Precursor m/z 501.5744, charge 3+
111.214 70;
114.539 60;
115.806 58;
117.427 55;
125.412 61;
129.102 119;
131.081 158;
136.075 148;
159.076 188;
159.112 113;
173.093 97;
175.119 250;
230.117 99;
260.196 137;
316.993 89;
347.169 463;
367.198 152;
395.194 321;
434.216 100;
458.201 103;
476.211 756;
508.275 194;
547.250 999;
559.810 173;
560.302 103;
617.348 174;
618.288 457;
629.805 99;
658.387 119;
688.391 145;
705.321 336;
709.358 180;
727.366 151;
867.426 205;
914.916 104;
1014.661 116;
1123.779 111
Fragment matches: AS-28 internal = 131.081; AS internal = 159.076; y1 = 175.119; ASA internal = 230.117; y3 = 347.169; b4-17 = 395.194; y4-18 = 458.201; y4 = 476.211; b5-17 = 508.275; y5 = 547.250; y6 = 618.288; y7 = 705.321; b7-18 = 709.358; b7 = 727.366; b9-18 = 867.426
Best match: QPSVISDASAAEGDR (99%)
Bonds covered: 7 of 14
Taxon: Homo sapiens
Neutral mass: 1501.701 Da

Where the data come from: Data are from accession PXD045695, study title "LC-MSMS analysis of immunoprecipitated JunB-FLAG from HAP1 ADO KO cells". The origin of the sample is Homo sapiens. The sample: strain: HAP1; material: cells; genotype: ADO knockout, transfected with JUNB-FLAG plasmid; health: chronic myelogenous leukemia derived cell line; treatment: non-targeting control siRNA; dose: 25 nM siRNA; medium: IMDM; extract: JUNB-FLAG immunoprecipitation (Flag-Trap), Arg-C digest. Acquired on Orbitrap Eclipse with HCD.